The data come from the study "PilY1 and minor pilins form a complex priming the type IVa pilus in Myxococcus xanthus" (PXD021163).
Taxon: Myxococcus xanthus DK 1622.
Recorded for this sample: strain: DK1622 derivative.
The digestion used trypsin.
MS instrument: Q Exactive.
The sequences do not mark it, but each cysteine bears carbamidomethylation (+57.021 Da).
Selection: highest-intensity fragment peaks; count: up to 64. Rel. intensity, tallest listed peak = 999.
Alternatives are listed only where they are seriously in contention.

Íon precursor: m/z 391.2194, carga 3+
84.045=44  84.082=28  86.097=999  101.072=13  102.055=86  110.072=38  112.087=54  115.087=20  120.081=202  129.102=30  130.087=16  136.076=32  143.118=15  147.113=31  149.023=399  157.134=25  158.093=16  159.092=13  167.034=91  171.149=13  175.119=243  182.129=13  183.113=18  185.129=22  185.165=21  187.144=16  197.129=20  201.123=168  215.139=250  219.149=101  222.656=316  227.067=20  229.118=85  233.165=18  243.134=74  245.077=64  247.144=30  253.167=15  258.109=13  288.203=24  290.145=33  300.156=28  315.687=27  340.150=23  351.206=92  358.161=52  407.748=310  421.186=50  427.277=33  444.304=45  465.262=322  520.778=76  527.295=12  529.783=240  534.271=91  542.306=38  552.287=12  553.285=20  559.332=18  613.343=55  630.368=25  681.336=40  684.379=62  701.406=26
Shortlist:
- LEDLAADIRR	0.99
Mass error: +0.6 ppm | Share of listed intensity explained: 73% | Protein match: Uncharacterized protein (MXAN_4180, Q1D4R8) | Location: 178-187 | Protein's organism: Myxococcus xanthus | Measured neutral mass: 1170.636 Da
Fragment matches:
immonium E-H2O: 84.045
immonium L/I: 86.097
immonium E: 102.055
immonium R-NH3: 112.087
internal-LA-CO: 157.134
y1-NH3: 158.093
y1: 175.119
internal-LA: 185.129
internal-DL-CO: 201.123
a2: 215.139
y3++: 222.656
internal-ED-H2O: 227.067
internal-DL: 229.118
b2: 243.134
internal-ED: 245.077
internal-AAD: 258.109
internal-DLA: 300.156
y5++: 315.687
b3-H2O: 340.150
y6++: 351.206
b3: 358.161
y7++: 407.748
y3-NH3: 427.277
y3: 444.304
y8++: 465.262
y9-H2O++: 520.778
y9++: 529.783
y4-NH3: 542.306
y4: 559.332
y5-NH3: 613.343
y5: 630.368
y6-NH3: 684.379
y6: 701.406